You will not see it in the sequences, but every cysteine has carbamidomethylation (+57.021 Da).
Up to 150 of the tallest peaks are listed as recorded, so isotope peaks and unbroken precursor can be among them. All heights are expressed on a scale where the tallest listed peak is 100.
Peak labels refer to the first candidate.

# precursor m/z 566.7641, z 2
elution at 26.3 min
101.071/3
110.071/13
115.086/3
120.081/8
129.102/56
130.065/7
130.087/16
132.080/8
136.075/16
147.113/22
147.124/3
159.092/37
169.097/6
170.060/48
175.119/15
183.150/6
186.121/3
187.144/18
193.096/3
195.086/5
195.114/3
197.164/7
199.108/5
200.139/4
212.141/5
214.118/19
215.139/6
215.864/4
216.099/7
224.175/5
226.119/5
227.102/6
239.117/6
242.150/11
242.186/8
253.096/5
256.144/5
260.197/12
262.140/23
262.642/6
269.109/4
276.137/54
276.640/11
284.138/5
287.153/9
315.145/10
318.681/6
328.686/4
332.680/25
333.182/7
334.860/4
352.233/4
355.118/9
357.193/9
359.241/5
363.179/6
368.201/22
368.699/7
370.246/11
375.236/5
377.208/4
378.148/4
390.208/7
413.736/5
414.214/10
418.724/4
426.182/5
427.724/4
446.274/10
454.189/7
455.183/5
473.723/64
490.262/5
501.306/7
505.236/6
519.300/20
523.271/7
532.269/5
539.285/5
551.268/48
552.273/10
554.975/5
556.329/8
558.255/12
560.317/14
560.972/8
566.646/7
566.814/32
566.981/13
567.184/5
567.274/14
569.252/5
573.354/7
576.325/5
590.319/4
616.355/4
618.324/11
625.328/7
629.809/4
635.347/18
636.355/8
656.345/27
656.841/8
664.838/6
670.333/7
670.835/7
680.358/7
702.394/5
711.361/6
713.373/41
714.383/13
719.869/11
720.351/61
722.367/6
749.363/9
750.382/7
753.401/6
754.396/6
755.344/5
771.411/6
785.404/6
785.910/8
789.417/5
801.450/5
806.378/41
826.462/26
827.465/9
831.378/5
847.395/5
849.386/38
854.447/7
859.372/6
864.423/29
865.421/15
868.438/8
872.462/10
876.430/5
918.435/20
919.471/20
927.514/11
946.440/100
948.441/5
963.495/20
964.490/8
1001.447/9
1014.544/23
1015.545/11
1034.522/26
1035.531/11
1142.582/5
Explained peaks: 159.092 immonium W; 175.119 y1; 256.144 a2; 284.138 b2; 375.236 y3; 446.274 y4; 473.723 y8++; 558.255 precursor-NH3++; 560.317 y5; 720.351 y6; 831.378 y7-H2O; 849.386 y7; 946.440 y8
Best match: WPECNALSR (0.99)
Molecular formula: C48H73N15O15S
Error: +0.5 ppm
Backbone bonds with an ion: 7 of 8
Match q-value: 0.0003
Protein match: N-alpha-acetyltransferase 25, NatB auxiliary subunit (NAA25, Q14CX7)
Protein's organism: Homo sapiens
Precursor neutral mass: 1131.514 Da

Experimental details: Sample from Homo sapiens. Recorded for this sample: strain: HEK293T; material: cell lysate immunoprecipitate; genotype: Flag-DCLK1 overexpression; extract: co-immunoprecipitation. Digestion: trypsin. The peptide ions were fragmented by HCD; the mass spectrometer was Q Exactive Plus.